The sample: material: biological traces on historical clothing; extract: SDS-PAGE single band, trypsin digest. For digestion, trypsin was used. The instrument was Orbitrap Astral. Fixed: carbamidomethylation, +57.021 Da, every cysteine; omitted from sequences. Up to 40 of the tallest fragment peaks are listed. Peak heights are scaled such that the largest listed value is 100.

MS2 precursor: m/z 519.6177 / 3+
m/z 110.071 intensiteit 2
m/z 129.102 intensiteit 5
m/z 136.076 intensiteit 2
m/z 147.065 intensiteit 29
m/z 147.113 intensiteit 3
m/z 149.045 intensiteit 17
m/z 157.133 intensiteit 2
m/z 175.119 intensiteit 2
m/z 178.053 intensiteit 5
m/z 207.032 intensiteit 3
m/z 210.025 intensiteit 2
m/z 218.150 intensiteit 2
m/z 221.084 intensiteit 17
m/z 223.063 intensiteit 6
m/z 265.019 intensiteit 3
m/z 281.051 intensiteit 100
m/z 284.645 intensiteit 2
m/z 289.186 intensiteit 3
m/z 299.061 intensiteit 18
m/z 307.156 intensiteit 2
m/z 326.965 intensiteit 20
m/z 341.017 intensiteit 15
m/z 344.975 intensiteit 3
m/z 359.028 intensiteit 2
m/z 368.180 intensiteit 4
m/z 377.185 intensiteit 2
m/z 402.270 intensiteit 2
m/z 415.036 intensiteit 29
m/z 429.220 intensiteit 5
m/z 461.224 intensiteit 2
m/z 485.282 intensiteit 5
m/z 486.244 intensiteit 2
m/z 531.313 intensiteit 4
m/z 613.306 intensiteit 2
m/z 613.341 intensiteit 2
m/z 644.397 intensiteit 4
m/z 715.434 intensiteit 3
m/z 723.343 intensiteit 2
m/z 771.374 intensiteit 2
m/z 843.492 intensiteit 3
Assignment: TGRNPSTGAAIEIAAK
Match probability: 90%
Share of listed intensity explained: 13% | Bond coverage: 11 of 15
Fragment matches:
- y1-H2O, 129.102
- y1, 147.113
- y2, 218.150
- y3, 289.186
- b6 2+, 307.156
- b8-H2O 2+, 377.185
- y4, 402.270
- b4, 429.220
- y5, 531.313
- b6, 613.306
- y6, 644.397
- y7, 715.434
- b8, 771.374
- y9, 843.492